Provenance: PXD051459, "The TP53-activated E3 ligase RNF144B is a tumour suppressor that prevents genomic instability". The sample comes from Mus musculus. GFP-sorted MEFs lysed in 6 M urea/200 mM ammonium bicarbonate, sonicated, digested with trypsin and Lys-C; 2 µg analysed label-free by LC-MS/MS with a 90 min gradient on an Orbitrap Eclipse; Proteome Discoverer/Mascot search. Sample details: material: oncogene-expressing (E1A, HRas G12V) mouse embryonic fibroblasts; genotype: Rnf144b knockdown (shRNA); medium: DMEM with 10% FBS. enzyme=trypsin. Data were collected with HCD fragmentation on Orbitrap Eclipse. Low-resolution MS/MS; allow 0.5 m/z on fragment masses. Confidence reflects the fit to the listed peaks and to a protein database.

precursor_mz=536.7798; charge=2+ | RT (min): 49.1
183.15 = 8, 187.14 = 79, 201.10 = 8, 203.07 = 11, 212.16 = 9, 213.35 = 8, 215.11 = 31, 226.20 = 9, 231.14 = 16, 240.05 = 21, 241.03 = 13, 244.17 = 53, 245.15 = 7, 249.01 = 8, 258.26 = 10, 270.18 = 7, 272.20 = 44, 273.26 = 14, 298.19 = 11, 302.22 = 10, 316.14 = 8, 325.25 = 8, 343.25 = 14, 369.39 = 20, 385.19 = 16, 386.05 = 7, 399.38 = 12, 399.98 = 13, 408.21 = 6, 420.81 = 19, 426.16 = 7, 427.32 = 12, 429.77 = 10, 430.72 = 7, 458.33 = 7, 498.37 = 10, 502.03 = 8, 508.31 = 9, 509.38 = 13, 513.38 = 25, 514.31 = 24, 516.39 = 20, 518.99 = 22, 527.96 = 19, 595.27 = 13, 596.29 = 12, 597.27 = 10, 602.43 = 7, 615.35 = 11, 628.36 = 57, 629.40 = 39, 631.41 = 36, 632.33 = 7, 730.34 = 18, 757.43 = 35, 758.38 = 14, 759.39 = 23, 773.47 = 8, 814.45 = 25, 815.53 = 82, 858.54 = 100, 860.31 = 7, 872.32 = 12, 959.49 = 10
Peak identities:
244.17	y2
343.25	y3
458.33	y4
628.36	y6
757.43	y7
858.54	y8
429.77	y8++
215.11	b2
316.14	b3
615.35	b6
730.34	b7
226.20	y2-H2O
325.25	y3-H2O
298.19	b3-H2O
187.14	a2
527.96	precursor-H2O++
758.38	y7 isotope
Likeliest peptide: DVTEGIDVPK, 99%
Molecular formula: C46H77N11O18
Calculated monoisotopic mass: 1071.5448 Da
Matched intensity: 40%
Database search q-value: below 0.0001
Protein's organism: Mus musculus
Observed mass: 1071.545 Da